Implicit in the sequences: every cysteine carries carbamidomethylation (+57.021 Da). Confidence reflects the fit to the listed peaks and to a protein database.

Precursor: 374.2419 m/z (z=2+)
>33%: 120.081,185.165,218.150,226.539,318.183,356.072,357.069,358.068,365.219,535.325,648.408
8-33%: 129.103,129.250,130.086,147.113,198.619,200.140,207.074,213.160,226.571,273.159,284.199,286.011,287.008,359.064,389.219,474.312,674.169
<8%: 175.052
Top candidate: VLGLFAK
Probability correct: 0.95
Alternatives: none in contention
Elemental formula: C37H62N8O8
Calculated monoisotopic mass: 746.4691 Da
Precursor error: +0.2 ppm
Intensity explained: 61%
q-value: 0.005
Precursor neutral mass: 746.469 Da
Order taken from the database: G3-L4
Fragment annotation:
m/z 120.081: F immonium
m/z 129.103: y1-H2O
m/z 130.086: y1-NH3
m/z 147.113: y1
m/z 185.165: a2
m/z 200.140: y2-H2O
m/z 213.160: b2
m/z 218.150: y2
m/z 284.199: internal LGL
m/z 318.183: internal GLF
m/z 365.219: y3
m/z 389.219: internal GLFA
m/z 535.325: y5
m/z 648.408: y6

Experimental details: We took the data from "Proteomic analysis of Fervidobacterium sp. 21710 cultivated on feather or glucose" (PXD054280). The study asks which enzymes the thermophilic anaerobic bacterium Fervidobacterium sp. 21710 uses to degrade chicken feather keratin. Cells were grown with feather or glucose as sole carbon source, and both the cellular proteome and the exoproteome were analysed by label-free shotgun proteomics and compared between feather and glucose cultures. Sample details: organism: Fervidobacterium sp; strain: DSM 21710; genome: CP126500. Digestion was done with trypsin. Spectra were acquired on Orbitrap Exploris 480.